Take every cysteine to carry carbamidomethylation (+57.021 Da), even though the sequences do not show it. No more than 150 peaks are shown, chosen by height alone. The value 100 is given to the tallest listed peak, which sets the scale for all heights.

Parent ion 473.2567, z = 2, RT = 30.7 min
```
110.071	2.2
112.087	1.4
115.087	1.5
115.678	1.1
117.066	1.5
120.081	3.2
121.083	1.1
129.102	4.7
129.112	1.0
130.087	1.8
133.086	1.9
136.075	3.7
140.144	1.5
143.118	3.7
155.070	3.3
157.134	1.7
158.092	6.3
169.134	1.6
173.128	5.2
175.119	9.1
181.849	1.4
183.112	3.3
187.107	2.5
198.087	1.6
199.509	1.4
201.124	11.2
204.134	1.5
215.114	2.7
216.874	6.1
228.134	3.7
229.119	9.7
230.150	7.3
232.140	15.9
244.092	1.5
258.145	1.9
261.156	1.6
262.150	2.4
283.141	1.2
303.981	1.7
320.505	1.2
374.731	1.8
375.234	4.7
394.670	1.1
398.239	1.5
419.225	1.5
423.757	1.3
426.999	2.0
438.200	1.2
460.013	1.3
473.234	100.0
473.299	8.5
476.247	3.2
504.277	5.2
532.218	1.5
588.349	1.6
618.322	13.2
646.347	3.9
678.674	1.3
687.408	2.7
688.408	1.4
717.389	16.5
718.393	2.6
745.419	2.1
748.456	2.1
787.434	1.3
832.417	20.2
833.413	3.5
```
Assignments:
* 832.417 = y7
* 717.389 = y6
* 618.322 = y5
* 201.124 = a2
* 229.119 = b2
* 175.119 = y1
* 158.092 = y1-NH3
* 504.277 = y4
* 375.234 = y3
* 718.393 = y6 M+1
* 262.150 = y2
* 244.092 = int(NE)
* 112.087 = imm. R-NH3
* 129.112 = imm. R
Interpretation: IDVNEISR 0.99
Modified residues: none | Intensity explained: 31% | Cleavages seen: 7 of 7 | Protein: AarF domain-containing protein kinase 1 (ADCK1, Q86TW2) | Taxon: Homo sapiens

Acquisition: Sample origin: Homo sapiens. The peptides result from digestion with trypsin. The fragmentation method was HCD, and the measurements were made on Q Exactive.